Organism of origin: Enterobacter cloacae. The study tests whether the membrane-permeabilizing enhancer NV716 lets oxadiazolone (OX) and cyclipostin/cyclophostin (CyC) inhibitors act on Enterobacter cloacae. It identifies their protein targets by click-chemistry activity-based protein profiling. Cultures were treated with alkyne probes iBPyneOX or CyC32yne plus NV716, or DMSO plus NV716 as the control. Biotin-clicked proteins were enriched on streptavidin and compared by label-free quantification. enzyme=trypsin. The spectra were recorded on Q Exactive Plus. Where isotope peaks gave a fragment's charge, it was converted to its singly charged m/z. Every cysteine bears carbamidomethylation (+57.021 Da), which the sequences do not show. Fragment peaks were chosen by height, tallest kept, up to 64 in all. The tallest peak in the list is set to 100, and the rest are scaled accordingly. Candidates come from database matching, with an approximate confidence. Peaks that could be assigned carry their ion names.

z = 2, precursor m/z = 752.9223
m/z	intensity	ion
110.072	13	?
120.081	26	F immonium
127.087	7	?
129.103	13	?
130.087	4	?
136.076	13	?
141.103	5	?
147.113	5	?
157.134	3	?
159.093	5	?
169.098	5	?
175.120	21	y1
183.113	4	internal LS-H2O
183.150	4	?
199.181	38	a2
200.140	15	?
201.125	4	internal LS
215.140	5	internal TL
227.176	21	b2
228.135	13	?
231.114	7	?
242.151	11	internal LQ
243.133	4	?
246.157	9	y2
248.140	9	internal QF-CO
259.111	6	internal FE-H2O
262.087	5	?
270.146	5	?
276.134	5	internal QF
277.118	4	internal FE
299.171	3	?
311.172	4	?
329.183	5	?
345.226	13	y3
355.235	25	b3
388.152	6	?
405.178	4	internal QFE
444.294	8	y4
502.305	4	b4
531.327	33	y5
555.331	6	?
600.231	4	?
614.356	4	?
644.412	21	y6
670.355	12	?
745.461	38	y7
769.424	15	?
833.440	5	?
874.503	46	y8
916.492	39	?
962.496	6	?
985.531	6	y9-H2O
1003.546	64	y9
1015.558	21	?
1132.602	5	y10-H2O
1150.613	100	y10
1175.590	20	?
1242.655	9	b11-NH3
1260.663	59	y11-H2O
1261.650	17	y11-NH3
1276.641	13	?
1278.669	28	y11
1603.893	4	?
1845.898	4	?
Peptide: LLQFEETLSVVAR, confident
Molecular formula: C68H113N17O21; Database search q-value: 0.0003; Protein's organism: Enterobacter cloacae; Measured neutral mass: 1503.830 Da; Residues the ladder does not order: none